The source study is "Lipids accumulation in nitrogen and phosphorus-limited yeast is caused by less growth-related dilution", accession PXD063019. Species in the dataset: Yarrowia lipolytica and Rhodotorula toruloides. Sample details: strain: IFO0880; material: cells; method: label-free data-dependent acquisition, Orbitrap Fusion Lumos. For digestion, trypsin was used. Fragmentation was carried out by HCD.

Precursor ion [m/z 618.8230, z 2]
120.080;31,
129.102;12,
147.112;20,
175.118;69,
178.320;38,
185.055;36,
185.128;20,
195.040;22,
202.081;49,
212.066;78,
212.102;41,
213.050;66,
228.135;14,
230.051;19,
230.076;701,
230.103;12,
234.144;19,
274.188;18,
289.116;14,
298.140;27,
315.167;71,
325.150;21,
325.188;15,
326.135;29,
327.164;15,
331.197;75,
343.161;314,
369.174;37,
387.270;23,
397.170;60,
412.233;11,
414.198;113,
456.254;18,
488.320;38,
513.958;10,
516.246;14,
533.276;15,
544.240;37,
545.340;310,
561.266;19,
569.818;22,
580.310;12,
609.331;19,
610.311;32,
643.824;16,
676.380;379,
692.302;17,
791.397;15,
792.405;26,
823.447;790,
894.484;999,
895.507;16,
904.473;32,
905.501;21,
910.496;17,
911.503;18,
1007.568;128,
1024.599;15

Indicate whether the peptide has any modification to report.
No modifications to list.

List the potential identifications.
- DNIAFMGTLVR (confidence 99%)

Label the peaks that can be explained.
- 120.08: immonium F
- 175.12: y1
- 185.13: IA internal
- 202.08: a2
- 212.07: b2-H2O
- 213.05: b2-NH3
- 228.14: NI internal
- 230.08: b2
- 274.19: y2
- 315.17: a3
- 325.15: b3-H2O
- 326.14: b3-NH3
- 343.16: b3
- 387.27: y3
- 397.17: b4-NH3
- 414.20: b4
- 488.32: y4
- 544.24: b5-NH3
- 545.34: y5
- 561.27: b5
- 610.31: precursor-NH3^2+
- 676.38: y6
- 692.30: b6
- 823.45: y7
- 894.48: y8
- 1007.57: y9

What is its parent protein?
Calcium-transporting ATPase (RHTO0S_01e09714g, A0A061AFI6, Rhodotorula toruloides), residues 323 to 333 (shared; other genes: 2).